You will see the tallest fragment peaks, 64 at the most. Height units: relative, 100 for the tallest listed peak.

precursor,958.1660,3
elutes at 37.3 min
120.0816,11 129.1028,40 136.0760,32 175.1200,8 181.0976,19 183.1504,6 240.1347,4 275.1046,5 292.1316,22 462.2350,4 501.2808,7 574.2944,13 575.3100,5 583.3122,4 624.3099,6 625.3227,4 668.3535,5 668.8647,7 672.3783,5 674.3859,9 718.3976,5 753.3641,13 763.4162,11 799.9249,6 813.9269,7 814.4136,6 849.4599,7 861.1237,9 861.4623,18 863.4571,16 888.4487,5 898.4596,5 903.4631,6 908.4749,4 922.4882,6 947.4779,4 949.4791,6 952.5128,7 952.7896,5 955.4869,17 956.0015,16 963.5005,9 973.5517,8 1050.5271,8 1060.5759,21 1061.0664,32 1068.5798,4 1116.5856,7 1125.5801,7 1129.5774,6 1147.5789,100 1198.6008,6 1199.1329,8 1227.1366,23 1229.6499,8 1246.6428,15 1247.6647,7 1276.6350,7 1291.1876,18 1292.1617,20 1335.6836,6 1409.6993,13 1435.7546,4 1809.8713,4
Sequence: YQKGFEPLPAGFKYVPFNDVEALSR (0.99)
Chemical formula: C136H198N32O37
Bonds covered: 14 of 24
Source protein: Acetylornithine aminotransferase (argD, A0A1M6J1T1)
Measured neutral mass: 2871.476 Da
What each peak is:
F immonium	120.0816
Y immonium	136.0760
y1+	175.1200
b2-NH3+	275.1046
b2+	292.1316
internal-KGFE	462.2350
y10++	574.2944
y5+	575.3100
b5+	624.3099
b12++	668.3535
y6+	674.3859
b6+	753.3641
b14++	813.9269
y23+++	861.1237
y23+++ isotope	861.4623
b15++	863.4571
y16-NH3++	898.4596
y8+	903.4631
y17++	955.4869
b8+	963.5005
y9+	1050.5271
y19++	1060.5759
y20-NH3++	1116.5856
y10-H2O+	1129.5774
y10+	1147.5789
y22++	1227.1366
y11+	1246.6428
y23++	1291.1876
b12+	1335.6836
y12+	1409.6993

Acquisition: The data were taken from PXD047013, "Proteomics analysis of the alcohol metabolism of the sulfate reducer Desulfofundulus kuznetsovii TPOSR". Source species: Desulfofundulus sp. TPOSR. Cell pellets sonicated in Tris-HCl, reduced (DTT), denatured (urea), alkylated (acrylamide), protein aggregation capture on magnetic beads, trypsin digestion, C8 cleanup; nanoLC C18 50 min gradient, Orbitrap Exploris 480 MS/MS, label-free quantification. The sample: strain: TPOSR (DSM 110707); genome: GCF_011393055.1; material: cells; treatment: lactate (20 mM) as electron donor; time: mid-exponential phase. The protein sample was treated with trypsin for digestion. The instrument was Orbitrap Exploris 480, and the fragmentation method was HCD.